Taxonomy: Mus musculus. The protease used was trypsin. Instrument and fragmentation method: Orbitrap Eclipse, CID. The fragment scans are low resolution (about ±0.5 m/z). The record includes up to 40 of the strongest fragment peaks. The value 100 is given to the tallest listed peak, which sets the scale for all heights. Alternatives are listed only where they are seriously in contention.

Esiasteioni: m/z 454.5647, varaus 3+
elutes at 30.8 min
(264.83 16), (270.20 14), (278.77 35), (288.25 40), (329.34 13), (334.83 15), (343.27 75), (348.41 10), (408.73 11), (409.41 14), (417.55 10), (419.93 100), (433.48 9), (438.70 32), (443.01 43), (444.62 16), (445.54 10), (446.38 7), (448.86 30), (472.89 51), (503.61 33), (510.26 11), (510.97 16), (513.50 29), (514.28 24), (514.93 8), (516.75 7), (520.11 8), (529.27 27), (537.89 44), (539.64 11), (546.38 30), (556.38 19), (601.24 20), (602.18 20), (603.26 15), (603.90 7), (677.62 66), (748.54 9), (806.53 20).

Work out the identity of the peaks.
288.25 -> y2, 546.38 -> y4, 806.53 -> y6, 556.38 -> b2, 278.77 -> b2(2+), 343.27 -> b3(2+), 408.73 -> b4(2+), 537.89 -> b6(2+), 264.83 -> y4-H2O(2+), 448.86 -> p-H2O(3+)

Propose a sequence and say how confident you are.
[TMTpro]-NHEMEEIR (99%)